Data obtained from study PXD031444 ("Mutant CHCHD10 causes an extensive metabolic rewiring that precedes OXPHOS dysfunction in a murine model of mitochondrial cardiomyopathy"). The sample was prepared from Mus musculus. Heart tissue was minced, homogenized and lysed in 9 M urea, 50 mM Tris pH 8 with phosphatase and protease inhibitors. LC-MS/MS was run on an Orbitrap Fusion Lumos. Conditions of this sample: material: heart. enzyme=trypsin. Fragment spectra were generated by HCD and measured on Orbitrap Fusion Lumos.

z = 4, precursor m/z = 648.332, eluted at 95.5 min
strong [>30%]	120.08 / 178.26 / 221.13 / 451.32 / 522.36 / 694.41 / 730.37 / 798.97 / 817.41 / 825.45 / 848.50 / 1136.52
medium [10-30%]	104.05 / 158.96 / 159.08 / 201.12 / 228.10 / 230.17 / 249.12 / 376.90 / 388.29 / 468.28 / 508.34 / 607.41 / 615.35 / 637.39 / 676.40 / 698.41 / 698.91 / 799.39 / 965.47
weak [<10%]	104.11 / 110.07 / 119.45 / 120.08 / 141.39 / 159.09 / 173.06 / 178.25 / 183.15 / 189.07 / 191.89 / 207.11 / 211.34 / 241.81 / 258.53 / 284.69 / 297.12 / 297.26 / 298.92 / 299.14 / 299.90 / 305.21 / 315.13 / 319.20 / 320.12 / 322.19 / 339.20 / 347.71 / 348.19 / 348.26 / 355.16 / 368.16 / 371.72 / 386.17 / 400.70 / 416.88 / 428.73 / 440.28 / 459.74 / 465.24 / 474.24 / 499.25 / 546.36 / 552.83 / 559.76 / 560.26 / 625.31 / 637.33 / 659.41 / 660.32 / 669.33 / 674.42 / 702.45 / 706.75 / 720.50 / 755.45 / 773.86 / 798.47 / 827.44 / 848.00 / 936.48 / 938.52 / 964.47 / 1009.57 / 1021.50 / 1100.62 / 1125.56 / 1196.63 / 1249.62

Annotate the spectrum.
104.05 (Imm-M), 120.08 (Imm-F), 159.08 (int. SA), 173.06 (int. GD), 189.07 (int. MG), 201.12 (int. LS), 305.21 (cleaved tag), 319.20 (y(3)++), 320.12 (int. FGD), 347.71 (y(4)++), 440.28 (a(1)), 451.32 (y(1)), 468.28 (b(1)), 522.36 (y(2)), 615.35 (b(2)), 637.39 (y(3)), 676.40 (y(4)-H2O), 694.41 (y(4)), 730.37 (b(3)), 799.39 (b(4)-H2O), 817.41 (b(4)), 825.45 (y(5)), 936.48 (a(5)), 938.52 (y(6)), 964.47 (b(5)), 1009.57 (y(7)), 1021.50 (b(6)), 1136.52 (b(7))

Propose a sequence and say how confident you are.
(tmtpro)-YFDSFGDLSSASAIMGN(deam)AK(tmtpro)
Confidence in the match: 99%

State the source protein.
Hemoglobin subunit beta-1 (Hbb-b1, P02088), residues 42 to 60 (shared; other genes: 3).

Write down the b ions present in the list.
b1, b2, b3, b4, b5, b6 and b7.

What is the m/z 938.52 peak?
The signal at m/z 938.52 corresponds to y(6), namely the last 6 residues (IMGNAK), charge 1+.